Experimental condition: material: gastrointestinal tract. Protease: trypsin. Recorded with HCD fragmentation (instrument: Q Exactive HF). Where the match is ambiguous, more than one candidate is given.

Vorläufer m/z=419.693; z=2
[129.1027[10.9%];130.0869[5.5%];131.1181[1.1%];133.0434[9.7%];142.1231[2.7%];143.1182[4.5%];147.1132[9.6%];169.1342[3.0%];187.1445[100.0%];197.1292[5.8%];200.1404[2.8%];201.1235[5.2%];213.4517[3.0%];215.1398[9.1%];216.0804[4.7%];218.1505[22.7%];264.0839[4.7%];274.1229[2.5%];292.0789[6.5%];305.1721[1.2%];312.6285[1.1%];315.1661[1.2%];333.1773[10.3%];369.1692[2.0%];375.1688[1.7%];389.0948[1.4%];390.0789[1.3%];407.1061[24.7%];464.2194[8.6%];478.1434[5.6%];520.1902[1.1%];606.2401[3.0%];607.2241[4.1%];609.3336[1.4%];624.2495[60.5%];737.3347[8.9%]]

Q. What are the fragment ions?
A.
129.1027,y1-H2O
130.0869,y1-NH3
133.0434,imm(C(cam))
147.1132,y1
187.1445,a2
197.1292,b2-H2O
200.1404,y2-H2O
201.1235,y2-NH3
215.1398,b2
218.1505,y2
264.0839,int C(+57.02)M-CO
274.1229,int LC(+57.02)
292.0789,int C(+57.02)M
312.6285,y5²⁺
315.1661,y3-H2O
333.1773,y3
369.1692,y6²⁺
375.1688,b3
407.1061,int C(+57.02)MD
464.2194,y4
478.1434,int C(+57.02)MDA
520.1902,int LC(+57.02)MD
606.2401,y5-H2O
607.2241,y5-NH3
624.2495,y5
737.3347,y6

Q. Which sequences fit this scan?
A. TLC(+57.02)MDAK
Conf.: secure, 99%

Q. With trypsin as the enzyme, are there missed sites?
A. Missed sites: 0.

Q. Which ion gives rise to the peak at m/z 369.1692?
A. m/z 369.1692 is assigned as y6²⁺, that is, the last 6 residues (LCMDAK), charge 2+.

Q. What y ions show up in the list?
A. y1, y2, y3, y4, y5 and y6.

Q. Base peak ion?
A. Assignment for m/z 187.1445: a2, i.e. the first 2 residues (TL), charge 1+, minus CO.